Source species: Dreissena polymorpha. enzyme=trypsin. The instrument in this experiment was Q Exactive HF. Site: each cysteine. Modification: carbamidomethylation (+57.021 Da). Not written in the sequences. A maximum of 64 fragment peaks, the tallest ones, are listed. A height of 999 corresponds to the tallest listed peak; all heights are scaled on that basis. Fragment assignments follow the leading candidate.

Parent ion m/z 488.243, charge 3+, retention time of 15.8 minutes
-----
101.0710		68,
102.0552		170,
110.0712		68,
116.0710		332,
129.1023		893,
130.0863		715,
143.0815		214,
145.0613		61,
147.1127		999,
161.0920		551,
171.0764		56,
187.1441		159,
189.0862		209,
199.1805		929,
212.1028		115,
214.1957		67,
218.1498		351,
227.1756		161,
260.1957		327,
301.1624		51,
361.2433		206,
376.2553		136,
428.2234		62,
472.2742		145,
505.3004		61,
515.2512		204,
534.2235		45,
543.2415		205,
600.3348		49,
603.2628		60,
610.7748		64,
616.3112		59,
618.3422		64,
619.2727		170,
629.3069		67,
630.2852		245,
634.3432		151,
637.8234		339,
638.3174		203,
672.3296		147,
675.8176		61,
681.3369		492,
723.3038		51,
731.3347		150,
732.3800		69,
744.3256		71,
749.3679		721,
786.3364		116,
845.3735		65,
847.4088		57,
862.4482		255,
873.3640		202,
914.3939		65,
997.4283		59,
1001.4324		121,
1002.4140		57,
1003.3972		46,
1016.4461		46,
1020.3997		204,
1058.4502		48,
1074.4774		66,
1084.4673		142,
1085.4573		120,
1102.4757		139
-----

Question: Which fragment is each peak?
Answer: Q immonium 101.0710 | E immonium 102.0552 | y1-H2O 129.1023 | y1-NH3 130.0863 | int(SG) 145.0613 | y1 147.1127 | a2 161.0920 | b2-H2O 171.0764 | b2 189.0862 | y2 260.1957 | y5-NH3^2+ 301.1624 | y3 361.2433 | int(GRVD) 428.2234 | y4-NH3 472.2742 | y5-H2O 600.3348 | b6 616.3112 | y5 618.3422 | y11-NH3^2+ 629.3069 | y11^2+ 637.8234 | y12-H2O^2+ 672.3296 | y12^2+ 681.3369 | b7 731.3347 | y6 732.3800 | b8 845.3735 | y7 847.4088 | a10 1074.4774 | b10-H2O 1084.4673 | b10-NH3 1085.4573 | b10 1102.4757

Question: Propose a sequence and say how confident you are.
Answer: {"TSGRVDDNEQTIK": 0.99}

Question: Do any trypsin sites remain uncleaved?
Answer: 1, after R4.

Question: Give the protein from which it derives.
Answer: adenylate kinase (DPMN_152544, A0A9D4FHM8), residues 346 to 358.

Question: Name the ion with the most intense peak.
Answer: At m/z 147.1127: y1, corresponding to the last residue (K), charge 1+.